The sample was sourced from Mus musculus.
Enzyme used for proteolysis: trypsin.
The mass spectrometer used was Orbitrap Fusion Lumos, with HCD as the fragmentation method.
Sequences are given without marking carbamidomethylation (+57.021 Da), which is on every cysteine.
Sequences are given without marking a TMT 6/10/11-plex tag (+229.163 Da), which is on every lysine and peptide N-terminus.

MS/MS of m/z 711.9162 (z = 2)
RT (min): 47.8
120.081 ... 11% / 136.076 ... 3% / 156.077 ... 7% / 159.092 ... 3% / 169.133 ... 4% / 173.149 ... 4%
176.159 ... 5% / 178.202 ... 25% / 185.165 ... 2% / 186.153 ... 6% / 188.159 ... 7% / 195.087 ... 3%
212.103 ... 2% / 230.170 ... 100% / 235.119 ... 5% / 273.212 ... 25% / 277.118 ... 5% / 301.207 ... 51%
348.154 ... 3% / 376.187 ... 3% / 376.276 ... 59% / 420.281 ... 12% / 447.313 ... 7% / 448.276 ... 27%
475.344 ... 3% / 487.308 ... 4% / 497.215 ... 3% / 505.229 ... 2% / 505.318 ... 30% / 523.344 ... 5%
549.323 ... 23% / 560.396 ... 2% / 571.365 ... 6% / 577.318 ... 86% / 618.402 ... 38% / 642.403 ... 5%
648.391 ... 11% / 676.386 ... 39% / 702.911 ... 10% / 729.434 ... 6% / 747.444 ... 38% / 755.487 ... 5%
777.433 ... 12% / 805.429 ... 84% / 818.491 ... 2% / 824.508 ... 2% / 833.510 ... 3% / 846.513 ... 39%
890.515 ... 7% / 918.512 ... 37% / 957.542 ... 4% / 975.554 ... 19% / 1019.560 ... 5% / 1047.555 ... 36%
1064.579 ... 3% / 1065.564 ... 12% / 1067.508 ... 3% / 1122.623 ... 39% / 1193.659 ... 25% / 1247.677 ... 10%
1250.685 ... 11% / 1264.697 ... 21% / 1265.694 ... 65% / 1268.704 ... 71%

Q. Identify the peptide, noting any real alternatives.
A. AFEVELEK
Probability: 99%
Other contenders: none

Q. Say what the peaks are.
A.
tag ion: 230.170
b3: 577.318
b5: 805.429
y1: 376.276
b1: 301.207
b4: 676.386
y5: 846.513
y7: 1122.623
y4: 747.444
y3: 618.402
b6: 918.512
b7: 1047.555
y2: 505.318
b2: 448.276
a1: 273.212
a3: 549.323
y6: 975.554
a5: 777.433
a2: 420.281
a4: 648.391
immonium F: 120.081
p-H2O^2+: 702.911
a6: 890.515
y4-H2O: 729.434
a7: 1019.560
internal FE: 277.118
y6-H2O: 957.542
y2-H2O: 487.308
internal FEV: 376.187
internal FEVE: 505.229

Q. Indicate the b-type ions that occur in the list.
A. b1, b2, b3, b4, b5, b6 and b7.

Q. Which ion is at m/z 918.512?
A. Peak at m/z 918.512, assigned b6: the first 6 residues (AFEVEL), charge 1+.

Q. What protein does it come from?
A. Bile salt export pump (Abcb11, Q9QY30), residues 962 to 969.